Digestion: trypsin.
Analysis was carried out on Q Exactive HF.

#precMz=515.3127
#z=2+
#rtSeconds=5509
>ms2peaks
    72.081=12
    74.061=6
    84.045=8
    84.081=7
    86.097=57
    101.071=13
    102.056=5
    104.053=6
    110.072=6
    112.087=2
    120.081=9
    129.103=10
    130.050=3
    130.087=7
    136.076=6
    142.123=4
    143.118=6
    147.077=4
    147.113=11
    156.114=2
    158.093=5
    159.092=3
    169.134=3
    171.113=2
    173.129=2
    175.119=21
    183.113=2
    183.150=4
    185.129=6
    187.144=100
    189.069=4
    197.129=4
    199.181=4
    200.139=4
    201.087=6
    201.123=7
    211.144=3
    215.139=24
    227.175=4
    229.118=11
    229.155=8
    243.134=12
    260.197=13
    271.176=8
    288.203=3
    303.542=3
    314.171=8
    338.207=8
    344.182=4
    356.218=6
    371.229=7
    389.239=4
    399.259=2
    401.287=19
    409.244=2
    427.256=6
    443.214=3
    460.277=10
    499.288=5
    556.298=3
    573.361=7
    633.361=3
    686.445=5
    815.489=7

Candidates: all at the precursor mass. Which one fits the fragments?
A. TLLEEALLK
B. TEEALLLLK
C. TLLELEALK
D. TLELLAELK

D; TLELLAELK.

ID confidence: 0.99
Fragment matches: a1 at 74.061, imm. E-H2O at 84.045, imm. K-NH3 at 84.081, imm. L/I at 86.097, imm. E at 102.056, y1-H2O at 129.103, y1-NH3 at 130.087, y1 at 147.113, internal-LA at 185.129, a2 at 187.144, b2-H2O at 197.129, internal-LL-CO at 199.181, internal-AE at 201.087, b2 at 215.139, internal-LL at 227.175, internal-LE at 243.134, y2 at 260.197, internal-LAE at 314.171, internal-LEL-H2O at 338.207, b3 at 344.182, internal-LEL at 356.218, y3-H2O at 371.229, y3 at 389.239, internal-ELLA at 427.256, y4 at 460.277, y5 at 573.361, y6 at 686.445, y7 at 815.489